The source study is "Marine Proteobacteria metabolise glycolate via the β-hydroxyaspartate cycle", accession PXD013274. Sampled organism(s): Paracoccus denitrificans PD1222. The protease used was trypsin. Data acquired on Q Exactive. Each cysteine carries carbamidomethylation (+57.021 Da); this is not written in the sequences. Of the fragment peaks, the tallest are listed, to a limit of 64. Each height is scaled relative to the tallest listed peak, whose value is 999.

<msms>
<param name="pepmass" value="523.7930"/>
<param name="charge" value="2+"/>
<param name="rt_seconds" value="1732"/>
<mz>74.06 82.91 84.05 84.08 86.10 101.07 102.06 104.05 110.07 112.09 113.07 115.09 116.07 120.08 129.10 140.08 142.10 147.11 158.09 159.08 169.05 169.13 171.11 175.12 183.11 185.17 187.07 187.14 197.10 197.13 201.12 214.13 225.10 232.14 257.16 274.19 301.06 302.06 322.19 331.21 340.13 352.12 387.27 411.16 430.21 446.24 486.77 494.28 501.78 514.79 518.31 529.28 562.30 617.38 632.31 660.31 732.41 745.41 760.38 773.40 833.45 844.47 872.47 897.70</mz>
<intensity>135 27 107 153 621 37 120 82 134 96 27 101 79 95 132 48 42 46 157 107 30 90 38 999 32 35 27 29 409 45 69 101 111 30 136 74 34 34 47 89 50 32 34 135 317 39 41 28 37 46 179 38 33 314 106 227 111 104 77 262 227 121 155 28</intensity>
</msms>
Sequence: GRTDVMLVR (secure)
Modifications: none | Formula: C43H79N15O13S | Theoretical neutral mass: 1045.5702 Da | Precursor mass error: +1.1 ppm | Bonds covered: 7 of 8 | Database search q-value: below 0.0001 | Organism: Paracoccus denitrificans | Order taken from the database: G1-R2
Peak assignments: 74.06 (immonium T); 86.10 (immonium L/I); 104.05 (immonium M); 112.09 (immonium R-NH3); 158.09 (y1-NH3); 175.12 (y1); 197.10 (b2-NH3); 214.13 (b2); 257.16 (y2-NH3); 274.19 (y2); 387.27 (y3); 430.21 (b4); 486.77 (y8-NH3++); 514.79 (p-H2O++); 518.31 (y4); 529.28 (b5); 617.38 (y5); 632.31 (a6); 660.31 (b6); 732.41 (y6); 745.41 (a7); 773.40 (b7); 833.45 (y7); 844.47 (a8); 872.47 (b8)